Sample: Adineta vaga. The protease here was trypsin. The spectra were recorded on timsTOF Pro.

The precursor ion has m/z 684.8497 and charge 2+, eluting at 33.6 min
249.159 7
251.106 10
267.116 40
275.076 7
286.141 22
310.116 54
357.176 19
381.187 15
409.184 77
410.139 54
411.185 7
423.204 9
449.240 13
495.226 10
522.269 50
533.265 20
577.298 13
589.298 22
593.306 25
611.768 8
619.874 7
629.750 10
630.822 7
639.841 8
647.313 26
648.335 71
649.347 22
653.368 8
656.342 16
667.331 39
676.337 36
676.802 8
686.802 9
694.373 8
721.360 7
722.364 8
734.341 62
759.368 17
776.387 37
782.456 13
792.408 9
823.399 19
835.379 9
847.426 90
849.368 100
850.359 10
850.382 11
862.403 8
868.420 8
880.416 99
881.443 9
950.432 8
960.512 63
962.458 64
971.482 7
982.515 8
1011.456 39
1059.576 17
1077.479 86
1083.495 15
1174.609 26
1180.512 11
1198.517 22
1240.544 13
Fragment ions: 310.116 = b2, 381.187 = a3, 409.184 = b3, 449.240 = y5, 522.269 = b4, 577.298 = y6, 593.306 = b5, 648.335 = y7, 676.337 = precursor-NH3++, 721.360 = b6, 759.368 = y8-NH3, 776.387 = y8, 792.408 = b7, 847.426 = y9, 960.512 = y10, 1059.576 = y11, 1174.609 = y12
Rank 1: (cam)-HDVIAQAQSGTGK
ID confidence: 0.50
Could also be: H(cam)DVIAQAQSGTGK (confidence 0.35)
Positional isomers that this scan does not fully resolve.